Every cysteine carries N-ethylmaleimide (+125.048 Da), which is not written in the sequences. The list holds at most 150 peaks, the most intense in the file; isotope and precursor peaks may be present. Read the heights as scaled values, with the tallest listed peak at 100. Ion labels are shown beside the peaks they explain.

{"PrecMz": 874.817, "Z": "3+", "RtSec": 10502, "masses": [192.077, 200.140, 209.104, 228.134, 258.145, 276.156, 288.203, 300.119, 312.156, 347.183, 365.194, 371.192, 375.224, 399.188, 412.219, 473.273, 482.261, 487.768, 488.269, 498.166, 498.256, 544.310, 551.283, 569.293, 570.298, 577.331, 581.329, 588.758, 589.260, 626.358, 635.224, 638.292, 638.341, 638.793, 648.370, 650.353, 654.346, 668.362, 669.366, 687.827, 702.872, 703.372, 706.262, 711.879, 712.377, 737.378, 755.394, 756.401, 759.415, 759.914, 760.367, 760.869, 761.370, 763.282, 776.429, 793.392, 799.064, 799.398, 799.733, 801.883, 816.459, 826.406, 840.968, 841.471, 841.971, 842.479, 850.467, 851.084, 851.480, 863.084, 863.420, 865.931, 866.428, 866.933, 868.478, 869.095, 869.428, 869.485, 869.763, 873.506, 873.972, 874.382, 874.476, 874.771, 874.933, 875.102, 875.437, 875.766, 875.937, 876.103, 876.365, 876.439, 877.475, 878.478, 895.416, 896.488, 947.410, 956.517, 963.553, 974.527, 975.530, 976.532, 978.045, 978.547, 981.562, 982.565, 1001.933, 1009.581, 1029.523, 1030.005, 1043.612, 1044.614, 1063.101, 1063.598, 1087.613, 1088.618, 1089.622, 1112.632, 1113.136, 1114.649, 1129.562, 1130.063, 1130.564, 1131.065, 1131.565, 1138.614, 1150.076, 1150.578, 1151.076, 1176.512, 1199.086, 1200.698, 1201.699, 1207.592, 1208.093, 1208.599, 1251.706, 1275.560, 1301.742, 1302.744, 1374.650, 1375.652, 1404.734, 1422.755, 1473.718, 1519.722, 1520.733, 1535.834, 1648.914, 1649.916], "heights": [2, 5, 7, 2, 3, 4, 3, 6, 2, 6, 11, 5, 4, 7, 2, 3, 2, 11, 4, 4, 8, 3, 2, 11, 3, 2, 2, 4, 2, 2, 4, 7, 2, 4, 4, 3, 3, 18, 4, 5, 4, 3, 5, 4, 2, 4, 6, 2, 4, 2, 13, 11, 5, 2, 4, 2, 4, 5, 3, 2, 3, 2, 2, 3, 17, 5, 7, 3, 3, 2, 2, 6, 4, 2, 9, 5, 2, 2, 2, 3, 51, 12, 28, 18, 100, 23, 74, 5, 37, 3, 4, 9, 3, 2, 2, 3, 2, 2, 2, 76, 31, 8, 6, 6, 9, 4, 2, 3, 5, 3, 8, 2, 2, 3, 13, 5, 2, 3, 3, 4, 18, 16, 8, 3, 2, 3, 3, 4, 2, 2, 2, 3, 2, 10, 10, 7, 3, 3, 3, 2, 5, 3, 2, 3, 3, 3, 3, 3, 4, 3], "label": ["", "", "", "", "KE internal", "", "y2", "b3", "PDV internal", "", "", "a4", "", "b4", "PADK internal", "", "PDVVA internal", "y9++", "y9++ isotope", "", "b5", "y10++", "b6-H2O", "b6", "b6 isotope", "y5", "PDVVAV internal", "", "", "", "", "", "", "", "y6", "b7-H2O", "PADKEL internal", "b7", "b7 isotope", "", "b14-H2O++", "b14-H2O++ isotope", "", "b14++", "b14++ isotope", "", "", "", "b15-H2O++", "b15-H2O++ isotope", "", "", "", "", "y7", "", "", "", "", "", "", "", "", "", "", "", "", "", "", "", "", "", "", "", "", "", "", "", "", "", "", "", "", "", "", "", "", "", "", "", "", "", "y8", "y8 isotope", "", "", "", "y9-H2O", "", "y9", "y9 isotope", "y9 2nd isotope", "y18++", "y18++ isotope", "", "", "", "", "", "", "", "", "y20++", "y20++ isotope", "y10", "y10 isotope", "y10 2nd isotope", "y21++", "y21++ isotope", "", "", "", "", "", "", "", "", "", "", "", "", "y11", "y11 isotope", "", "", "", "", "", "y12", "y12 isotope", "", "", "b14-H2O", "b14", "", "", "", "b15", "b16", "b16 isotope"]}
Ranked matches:
1. SPDVVAVPADKELTIIPTQATSTIR - confident
Formula: C115H196N30O39; Calculated monoisotopic mass: 2621.4276 Da; Taxon: Drosophila melanogaster; Measured neutral mass: 2621.429 Da

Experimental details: The sample under study is from Drosophila melanogaster. Sample details: strain: S2R+; material: cells; genotype: control knockdown (lacZ dsRNA). Proteins were digested with trypsin. Note that the data were acquired on Q Exactive Plus with HCD fragmentation.